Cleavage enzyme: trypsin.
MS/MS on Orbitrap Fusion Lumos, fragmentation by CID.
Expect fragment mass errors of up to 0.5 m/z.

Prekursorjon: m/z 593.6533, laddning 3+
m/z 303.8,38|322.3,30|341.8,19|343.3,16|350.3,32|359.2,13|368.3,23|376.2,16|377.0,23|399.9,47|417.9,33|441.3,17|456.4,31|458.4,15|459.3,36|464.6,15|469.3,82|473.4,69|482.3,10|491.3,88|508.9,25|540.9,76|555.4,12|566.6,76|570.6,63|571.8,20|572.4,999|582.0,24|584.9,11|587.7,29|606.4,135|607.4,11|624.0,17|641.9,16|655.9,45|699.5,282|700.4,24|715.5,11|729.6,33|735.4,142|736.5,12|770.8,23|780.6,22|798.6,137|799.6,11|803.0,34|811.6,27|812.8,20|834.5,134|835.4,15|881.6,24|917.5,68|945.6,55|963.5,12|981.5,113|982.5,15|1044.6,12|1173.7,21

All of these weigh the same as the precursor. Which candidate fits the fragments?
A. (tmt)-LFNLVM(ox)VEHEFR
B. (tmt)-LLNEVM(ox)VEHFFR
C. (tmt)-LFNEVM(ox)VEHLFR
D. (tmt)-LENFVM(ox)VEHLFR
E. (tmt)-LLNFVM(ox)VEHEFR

It is B, (tmt)-LLNEVM(ox)VEHFFR. Count of matched b and y ions: 7 for A, 22 for B, 5 for C, 5 for D and 9 for E.

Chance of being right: 99%
Interpreted peaks: {"303.8": "y4^2+", "322.3": "y2", "368.3": "y5^2+", "417.9": "y6^2+", "456.4": "b2", "469.3": "y3", "473.4": "b6^2+", "491.3": "y7^2+", "540.9": "y8^2+", "570.6": "b3", "571.8": "b3 M+1", "606.4": "y4", "607.4": "y4 M+1", "655.9": "b9^2+", "699.5": "b4", "700.4": "b4 M+1", "729.6": "b10^2+", "735.4": "y5", "736.5": "y5 M+1", "780.6": "b5-H2O", "798.6": "b5", "799.6": "b5 M+1", "803.0": "b11^2+", "834.5": "y6", "835.4": "y6 M+1", "945.6": "b6", "981.5": "y7", "982.5": "y7 M+1", "1173.7": "b8"}